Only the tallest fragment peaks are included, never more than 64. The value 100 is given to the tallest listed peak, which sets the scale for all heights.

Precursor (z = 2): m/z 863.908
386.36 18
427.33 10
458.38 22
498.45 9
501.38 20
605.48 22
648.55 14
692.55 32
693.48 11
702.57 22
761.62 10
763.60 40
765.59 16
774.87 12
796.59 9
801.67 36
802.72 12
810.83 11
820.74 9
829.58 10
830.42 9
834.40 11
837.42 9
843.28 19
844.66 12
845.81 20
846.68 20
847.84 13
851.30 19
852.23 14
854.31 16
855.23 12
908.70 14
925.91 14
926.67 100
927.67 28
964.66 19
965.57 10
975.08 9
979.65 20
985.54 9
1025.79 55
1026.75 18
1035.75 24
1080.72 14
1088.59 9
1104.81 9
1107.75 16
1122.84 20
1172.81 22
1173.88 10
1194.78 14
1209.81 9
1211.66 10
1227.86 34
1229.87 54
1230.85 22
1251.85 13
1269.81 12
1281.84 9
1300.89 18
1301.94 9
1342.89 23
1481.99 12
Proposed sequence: PAEEAGFVYASFPDAR
Match probability: 99%
PTMs: none | Chemical formula: C79H111N19O25 | Matched intensity: 58% | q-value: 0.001 | Observed mass: 1725.801 Da
Assigned peaks: b4 = 427.33; y4 = 458.38; b5 = 498.45; y5 = 605.48; y6 = 692.55; y6 M+1 = 693.48; b7 = 702.57; y7 = 763.60; b8 = 801.67; b8 M+1 = 802.72; y8-H2O = 908.70; y8 = 926.67; y8 M+1 = 927.67; b9 = 964.66; b9 M+1 = 965.57; y9 = 1025.79; y9 M+1 = 1026.75; b10 = 1035.75; b11-H2O = 1104.81; b11 = 1122.84; y10 = 1172.81; y10 M+1 = 1173.88; y11 = 1229.87; y11 M+1 = 1230.85; b12-H2O = 1251.85; b12 = 1269.81; y12 = 1300.89; y12 M+1 = 1301.94; b14 = 1481.99

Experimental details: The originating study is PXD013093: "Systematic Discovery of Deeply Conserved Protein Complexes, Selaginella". This one is from Selaginella moellendorffii. Sample details: run type: fraction series; material: green tissue; extract: native protein extract, size exclusion chromatography; fraction: SEC fraction 26. Enzymatic digestion was performed using trypsin. Instrument for these spectra: Orbitrap Fusion Lumos. Fragment tolerance: 0.5 m/z.